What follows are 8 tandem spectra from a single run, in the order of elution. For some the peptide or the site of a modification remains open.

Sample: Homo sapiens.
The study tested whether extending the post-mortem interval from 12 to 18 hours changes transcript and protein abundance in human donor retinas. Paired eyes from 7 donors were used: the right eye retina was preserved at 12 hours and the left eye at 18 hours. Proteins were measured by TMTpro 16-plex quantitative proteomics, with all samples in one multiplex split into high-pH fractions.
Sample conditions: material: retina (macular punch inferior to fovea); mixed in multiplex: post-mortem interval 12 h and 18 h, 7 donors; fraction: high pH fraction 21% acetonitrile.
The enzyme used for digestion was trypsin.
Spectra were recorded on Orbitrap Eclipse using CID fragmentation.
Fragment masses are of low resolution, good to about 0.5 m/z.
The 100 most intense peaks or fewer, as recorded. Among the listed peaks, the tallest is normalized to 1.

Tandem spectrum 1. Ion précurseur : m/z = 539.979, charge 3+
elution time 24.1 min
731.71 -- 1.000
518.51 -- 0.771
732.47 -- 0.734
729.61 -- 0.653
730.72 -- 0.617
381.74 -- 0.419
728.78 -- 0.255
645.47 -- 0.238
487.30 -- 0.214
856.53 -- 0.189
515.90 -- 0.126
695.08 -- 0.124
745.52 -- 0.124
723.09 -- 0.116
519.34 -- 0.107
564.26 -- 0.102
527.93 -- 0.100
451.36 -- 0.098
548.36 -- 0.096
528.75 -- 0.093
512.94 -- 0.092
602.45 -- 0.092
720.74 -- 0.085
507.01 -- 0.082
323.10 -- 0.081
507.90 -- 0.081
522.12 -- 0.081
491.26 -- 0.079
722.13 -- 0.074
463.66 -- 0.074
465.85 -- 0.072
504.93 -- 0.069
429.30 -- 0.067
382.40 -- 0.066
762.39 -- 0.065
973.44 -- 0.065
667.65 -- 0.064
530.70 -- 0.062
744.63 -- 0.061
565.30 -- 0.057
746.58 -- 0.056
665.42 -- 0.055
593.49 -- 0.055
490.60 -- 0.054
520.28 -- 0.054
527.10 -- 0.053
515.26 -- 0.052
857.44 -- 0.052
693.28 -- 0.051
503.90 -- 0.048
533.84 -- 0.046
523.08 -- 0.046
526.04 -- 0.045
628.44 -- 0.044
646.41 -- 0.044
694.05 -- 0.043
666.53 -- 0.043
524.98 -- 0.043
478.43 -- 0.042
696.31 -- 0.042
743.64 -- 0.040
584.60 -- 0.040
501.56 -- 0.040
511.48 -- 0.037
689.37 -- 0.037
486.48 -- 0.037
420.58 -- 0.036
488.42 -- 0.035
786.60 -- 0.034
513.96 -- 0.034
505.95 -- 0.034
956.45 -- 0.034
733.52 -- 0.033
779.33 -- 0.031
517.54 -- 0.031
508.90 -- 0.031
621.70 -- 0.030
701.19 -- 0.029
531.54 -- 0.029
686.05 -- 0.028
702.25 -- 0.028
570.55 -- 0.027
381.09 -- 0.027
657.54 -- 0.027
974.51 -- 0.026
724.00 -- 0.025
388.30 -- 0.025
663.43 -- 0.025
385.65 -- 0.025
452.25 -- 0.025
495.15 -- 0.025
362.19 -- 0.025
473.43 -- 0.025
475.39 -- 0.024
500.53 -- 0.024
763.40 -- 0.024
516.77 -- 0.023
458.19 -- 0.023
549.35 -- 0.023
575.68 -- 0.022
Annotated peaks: 451.36 y1 +K[+304.2071], 548.36 y2 +P, 645.47 y3 +P, 856.53 y5 +PN, 564.26 y7++ +RD, 491.26 b2 +[+304.2071]-AD, 762.39 b4 +RD, 381.74 b4++, 973.44 b6 +PN, 487.30 b6++, 452.25 y1 isotope, 549.35 y2 isotope, 646.41 y3 isotope, 763.40 b4 isotope, 857.44 y5 isotope, 974.51 b6 isotope
Ranking:
1. [+304.2071]-ADRDPNPPK[+304.2071] (prob. 0.99)
Molecular formula: C58[13C]14H118N16[15N]4O21 | Species: Homo sapiens | Order not fixed by the main ion series: A1-D2, R3-D4, P5-N6

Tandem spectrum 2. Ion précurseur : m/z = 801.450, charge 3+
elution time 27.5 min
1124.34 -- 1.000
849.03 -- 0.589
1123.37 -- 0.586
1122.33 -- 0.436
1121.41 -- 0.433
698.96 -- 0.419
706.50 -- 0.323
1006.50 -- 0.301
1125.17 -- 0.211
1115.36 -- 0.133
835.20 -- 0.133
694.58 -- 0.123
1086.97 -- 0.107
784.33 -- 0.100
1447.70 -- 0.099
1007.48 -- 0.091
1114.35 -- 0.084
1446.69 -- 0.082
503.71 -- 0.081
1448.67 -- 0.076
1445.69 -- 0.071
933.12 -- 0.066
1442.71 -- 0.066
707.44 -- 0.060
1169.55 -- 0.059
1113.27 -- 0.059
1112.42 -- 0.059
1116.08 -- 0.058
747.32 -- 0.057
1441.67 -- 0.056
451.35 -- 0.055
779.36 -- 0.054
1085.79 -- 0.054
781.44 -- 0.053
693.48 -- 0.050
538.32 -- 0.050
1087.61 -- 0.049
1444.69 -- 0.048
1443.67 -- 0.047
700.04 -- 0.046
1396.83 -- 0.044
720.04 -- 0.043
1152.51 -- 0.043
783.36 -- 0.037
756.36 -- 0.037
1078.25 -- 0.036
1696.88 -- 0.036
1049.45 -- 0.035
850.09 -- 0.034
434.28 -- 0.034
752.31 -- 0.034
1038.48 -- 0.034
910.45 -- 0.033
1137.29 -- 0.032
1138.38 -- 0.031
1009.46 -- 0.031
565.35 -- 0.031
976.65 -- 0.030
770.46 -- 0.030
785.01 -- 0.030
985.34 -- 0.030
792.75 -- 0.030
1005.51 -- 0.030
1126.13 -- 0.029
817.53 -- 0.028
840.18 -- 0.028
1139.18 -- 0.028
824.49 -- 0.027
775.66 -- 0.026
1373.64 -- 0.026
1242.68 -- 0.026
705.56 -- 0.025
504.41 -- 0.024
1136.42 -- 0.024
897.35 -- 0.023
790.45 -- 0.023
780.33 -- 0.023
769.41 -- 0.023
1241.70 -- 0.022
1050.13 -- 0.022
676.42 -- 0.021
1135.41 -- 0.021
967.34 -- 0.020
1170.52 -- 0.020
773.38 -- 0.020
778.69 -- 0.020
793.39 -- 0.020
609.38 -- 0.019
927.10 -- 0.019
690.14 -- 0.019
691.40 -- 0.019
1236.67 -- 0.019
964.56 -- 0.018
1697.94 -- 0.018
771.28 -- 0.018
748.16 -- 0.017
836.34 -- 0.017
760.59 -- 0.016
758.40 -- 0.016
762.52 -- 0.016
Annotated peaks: 451.35 y1 +K[+304.2071], 538.32 y2 +S, 609.38 y3 +A, 706.50 y4 +P, 835.20 y5 +E, 964.56 y6 +E, 1396.83 y7 +K[+304.2071], 698.96 y7++, 790.45 b4, 1006.50 b6 +TD, 503.71 b6++, 720.04 b7++ +K[+304.2071], 784.33 b8++ +E, 1696.88 b9 +E, 849.03 b9++, 933.12 b11++ +PA, 976.65 b12++ +S, 434.28 y1-NH3, 817.53 y5-H2O, 773.38 b4-NH3, 707.44 y4 isotope, 836.34 y5 isotope, 1007.48 b6 isotope, 1697.94 b9 isotope
Ranking:
1. [+304.2071]-AREETDK[+304.2071]EEPASK[+304.2071] (prob. 0.99)
Molecular formula: C84[13C]21H175N21[15N]6O35 | Species: Homo sapiens | Order not fixed by the main ion series: A1-E4, T5-D6

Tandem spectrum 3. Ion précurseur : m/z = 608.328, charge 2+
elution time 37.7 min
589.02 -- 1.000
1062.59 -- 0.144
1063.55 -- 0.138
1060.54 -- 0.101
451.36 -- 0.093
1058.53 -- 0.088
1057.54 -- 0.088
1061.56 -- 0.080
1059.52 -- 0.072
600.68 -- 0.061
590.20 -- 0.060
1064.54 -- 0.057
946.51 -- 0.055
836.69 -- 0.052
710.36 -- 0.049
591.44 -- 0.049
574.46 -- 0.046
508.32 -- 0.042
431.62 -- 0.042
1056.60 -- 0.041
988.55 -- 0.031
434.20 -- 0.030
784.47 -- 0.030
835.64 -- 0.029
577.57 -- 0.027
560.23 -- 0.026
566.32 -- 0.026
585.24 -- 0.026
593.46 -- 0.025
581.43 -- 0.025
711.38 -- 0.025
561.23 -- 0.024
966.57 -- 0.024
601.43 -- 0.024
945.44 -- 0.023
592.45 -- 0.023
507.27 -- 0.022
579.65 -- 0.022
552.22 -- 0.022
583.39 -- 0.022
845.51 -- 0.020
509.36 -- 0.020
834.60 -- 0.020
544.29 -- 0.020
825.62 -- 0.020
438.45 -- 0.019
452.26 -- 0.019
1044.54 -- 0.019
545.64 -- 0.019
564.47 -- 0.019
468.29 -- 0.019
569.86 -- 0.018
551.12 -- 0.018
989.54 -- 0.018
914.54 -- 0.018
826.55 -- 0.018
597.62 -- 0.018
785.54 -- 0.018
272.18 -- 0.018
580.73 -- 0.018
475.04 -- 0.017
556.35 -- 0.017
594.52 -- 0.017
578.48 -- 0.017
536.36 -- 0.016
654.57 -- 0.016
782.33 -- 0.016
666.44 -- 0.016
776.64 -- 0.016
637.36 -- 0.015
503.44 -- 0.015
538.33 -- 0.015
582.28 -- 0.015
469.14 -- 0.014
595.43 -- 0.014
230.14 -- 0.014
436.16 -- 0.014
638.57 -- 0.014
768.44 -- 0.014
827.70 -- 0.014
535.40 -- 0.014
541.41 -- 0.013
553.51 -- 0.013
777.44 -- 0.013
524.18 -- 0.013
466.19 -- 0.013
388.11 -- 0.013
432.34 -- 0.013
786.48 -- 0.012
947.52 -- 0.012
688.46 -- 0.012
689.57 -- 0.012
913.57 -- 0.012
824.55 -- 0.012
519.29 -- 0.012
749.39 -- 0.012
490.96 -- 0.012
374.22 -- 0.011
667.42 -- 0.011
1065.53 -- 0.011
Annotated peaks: no assignments
Ranking: none found

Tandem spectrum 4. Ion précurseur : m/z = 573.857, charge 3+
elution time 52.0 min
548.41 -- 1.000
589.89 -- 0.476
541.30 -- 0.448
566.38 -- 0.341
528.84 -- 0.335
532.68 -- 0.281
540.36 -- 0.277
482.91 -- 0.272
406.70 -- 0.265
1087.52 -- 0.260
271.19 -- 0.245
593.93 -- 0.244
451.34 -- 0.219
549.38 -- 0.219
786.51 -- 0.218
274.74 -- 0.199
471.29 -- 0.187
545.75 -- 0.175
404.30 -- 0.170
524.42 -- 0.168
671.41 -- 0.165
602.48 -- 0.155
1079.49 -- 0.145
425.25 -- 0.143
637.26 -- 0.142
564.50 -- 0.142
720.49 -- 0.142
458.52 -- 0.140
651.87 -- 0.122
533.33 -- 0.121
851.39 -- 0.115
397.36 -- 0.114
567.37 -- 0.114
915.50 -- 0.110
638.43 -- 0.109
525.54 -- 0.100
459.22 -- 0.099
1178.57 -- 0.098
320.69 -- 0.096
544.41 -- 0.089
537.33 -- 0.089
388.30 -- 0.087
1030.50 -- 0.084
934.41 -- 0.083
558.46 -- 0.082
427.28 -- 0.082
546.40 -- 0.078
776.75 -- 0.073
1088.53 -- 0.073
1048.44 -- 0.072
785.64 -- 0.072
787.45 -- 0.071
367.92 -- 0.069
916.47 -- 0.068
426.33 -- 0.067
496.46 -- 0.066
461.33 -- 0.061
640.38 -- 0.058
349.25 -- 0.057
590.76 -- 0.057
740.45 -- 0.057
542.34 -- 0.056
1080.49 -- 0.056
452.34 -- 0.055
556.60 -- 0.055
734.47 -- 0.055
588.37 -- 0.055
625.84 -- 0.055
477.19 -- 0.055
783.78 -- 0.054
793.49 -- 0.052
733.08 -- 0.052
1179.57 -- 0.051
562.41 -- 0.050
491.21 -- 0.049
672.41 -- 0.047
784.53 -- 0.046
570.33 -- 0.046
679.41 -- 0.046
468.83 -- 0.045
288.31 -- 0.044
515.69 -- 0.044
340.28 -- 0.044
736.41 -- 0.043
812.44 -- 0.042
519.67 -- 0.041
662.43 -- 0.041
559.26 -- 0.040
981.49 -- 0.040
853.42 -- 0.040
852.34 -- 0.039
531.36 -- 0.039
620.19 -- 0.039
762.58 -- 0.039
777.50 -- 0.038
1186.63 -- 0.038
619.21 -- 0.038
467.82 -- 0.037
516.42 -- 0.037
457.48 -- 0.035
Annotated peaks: no assignments
Ranking: no peptide assigned

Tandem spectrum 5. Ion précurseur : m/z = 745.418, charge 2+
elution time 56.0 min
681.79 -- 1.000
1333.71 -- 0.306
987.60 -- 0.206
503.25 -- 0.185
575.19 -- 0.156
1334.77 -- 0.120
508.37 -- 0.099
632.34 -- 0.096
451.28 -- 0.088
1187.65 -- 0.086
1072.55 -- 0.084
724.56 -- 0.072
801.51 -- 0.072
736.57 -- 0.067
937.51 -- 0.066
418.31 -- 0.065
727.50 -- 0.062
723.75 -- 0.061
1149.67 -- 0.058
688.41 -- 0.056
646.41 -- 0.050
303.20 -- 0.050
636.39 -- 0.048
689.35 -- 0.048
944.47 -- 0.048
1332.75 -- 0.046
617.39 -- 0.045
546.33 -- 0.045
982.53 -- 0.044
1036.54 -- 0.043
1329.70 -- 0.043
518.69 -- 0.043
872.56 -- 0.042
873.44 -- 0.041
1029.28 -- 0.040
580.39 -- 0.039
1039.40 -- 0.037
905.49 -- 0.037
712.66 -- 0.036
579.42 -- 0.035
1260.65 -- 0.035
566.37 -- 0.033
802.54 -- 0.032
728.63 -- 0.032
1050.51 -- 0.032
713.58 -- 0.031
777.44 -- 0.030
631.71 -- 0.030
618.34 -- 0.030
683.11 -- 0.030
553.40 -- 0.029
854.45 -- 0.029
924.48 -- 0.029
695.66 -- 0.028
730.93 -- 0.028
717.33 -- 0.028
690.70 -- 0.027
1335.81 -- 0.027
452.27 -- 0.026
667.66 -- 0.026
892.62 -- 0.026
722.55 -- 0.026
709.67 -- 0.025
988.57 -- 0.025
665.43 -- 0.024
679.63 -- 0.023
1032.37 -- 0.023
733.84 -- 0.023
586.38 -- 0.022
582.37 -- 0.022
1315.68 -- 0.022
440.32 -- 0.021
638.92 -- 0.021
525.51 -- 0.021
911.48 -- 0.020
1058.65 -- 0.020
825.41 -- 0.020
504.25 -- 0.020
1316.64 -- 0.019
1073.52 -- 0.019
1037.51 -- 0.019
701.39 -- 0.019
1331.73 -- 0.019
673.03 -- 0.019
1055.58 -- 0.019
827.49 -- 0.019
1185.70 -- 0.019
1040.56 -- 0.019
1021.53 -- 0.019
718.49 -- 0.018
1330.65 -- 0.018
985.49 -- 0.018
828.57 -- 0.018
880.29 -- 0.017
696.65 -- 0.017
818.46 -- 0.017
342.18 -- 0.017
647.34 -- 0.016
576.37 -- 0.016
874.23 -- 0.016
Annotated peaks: 303.20 y2 +QR, 503.25 y4 +IS, 1072.55 y10, 418.31 b1 +[+304.2071]-L, 586.38 b3 +PA, 801.51 b5 +NT, 872.56 b6 +A, 987.60 b7 +D, 1187.65 b9 +IS, 1315.68 b10 +Q, 854.45 b6-H2O, 504.25 y4 isotope, 802.54 b5 isotope, 988.57 b7 isotope, 1073.52 y10 isotope, 1316.64 b10 isotope
Ranking:
1. [+304.2071]-LPANTADISQR (prob. 0.75)

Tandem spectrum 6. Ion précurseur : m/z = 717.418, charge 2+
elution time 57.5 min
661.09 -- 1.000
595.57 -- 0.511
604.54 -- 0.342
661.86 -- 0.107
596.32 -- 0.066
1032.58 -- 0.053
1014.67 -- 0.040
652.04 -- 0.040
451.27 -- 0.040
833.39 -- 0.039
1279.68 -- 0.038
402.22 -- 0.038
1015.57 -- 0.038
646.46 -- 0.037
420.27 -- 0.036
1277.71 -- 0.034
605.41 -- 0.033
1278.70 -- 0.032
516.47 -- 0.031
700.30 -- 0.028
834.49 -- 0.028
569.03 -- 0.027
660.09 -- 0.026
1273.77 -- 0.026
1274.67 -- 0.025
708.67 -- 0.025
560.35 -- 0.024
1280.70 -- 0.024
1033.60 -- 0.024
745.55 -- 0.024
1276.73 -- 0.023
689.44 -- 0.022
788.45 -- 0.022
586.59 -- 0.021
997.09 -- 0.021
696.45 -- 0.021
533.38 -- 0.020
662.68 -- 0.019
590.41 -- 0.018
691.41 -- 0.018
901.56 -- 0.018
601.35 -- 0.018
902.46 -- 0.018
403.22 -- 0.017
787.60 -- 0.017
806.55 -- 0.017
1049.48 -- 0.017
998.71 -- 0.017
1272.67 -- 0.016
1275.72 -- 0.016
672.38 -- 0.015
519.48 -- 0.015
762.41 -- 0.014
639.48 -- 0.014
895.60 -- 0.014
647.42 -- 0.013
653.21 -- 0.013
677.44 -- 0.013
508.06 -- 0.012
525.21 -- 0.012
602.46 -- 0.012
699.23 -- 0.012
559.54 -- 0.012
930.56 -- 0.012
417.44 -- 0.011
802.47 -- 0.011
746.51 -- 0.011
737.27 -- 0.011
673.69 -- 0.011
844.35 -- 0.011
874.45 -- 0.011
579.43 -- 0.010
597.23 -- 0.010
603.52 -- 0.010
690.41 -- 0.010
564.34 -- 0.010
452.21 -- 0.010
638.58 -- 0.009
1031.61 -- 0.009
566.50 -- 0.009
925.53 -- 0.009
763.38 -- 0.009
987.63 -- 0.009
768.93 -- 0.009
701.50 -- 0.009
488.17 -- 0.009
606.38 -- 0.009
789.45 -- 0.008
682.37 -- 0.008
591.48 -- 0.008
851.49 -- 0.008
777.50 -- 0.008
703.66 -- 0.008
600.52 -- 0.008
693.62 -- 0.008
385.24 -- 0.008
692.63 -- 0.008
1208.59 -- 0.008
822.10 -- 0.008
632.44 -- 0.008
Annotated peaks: 402.22 y4, 689.44 y7 +ATD, 788.45 y8 +V, 451.27 y9++ +L, 420.27 b1 +[+304.2071]-D, 533.38 b2 +I, 646.46 b3 +L, 745.55 b4 +V, 1032.58 b7 +ATD, 647.42 b3 isotope, 690.41 y7 isotope, 746.51 b4 isotope, 789.45 y8 isotope, 1033.60 b7 isotope
Ranking:
1. [+304.2071]-DILVATDVAGR (prob. 0.55)

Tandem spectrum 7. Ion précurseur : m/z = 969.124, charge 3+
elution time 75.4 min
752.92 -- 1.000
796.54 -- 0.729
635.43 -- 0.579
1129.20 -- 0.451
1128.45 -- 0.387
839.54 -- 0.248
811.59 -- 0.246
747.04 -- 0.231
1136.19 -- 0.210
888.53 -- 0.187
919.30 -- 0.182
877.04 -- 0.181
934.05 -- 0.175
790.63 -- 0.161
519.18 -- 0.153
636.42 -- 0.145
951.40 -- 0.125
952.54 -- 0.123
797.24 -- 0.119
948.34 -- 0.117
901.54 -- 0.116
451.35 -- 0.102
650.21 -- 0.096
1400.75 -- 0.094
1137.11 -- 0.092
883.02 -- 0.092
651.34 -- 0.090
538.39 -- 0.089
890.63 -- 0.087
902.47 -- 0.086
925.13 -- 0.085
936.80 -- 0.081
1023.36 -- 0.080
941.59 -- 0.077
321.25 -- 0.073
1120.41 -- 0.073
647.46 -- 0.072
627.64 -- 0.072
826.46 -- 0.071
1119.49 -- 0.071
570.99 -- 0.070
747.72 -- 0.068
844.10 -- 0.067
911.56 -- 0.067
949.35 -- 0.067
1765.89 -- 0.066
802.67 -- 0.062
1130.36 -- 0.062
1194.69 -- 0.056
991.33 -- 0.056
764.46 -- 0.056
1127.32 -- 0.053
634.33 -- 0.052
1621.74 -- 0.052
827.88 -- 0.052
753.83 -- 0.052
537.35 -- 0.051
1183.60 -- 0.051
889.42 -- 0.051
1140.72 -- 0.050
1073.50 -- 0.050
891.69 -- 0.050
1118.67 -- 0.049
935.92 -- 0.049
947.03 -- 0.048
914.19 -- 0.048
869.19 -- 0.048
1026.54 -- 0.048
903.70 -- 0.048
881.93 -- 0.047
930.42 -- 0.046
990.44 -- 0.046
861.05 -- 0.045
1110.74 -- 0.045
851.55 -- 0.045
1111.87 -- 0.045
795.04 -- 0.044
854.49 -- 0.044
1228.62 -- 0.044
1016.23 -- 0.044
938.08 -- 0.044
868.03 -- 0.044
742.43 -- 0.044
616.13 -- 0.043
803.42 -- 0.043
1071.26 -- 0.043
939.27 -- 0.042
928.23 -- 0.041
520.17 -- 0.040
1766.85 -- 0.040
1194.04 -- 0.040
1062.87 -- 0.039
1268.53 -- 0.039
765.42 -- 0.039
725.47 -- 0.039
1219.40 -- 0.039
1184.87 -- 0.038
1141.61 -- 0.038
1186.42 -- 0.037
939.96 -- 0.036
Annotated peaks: no assignments
Ranking: no reliable match

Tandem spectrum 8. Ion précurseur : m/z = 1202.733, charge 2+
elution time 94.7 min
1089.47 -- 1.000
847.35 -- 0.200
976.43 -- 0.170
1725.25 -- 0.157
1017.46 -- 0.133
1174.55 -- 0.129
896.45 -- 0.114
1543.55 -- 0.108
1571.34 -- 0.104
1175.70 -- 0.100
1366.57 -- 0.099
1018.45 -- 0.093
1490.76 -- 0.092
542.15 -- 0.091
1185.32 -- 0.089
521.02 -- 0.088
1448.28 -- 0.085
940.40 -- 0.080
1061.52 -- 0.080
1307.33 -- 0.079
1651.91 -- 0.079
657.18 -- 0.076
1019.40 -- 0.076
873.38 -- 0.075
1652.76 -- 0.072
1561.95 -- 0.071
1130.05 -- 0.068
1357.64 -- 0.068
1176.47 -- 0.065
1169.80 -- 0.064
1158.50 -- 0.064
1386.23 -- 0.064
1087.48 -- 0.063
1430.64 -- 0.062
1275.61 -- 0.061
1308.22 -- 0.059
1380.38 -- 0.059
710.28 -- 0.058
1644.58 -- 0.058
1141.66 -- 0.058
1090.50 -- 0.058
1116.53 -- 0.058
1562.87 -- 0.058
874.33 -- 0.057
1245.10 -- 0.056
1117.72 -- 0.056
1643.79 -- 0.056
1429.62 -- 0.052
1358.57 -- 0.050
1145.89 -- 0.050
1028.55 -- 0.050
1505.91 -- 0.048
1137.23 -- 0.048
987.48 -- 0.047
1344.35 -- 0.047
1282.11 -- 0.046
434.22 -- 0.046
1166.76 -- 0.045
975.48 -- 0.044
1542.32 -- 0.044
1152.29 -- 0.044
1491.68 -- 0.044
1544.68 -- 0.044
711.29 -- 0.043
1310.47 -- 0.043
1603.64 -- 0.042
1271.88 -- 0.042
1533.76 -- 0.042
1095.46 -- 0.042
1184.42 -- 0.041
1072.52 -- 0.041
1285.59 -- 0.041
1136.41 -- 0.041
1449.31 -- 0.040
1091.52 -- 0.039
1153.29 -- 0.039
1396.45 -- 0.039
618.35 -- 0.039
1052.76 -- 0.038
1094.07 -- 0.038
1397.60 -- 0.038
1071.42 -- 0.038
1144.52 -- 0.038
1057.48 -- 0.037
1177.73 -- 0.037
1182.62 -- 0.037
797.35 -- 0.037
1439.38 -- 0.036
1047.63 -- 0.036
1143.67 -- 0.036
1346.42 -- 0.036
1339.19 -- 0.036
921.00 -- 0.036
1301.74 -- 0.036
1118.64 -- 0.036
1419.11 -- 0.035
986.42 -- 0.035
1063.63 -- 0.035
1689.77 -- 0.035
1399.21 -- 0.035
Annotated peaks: no assignments
Ranking: not identified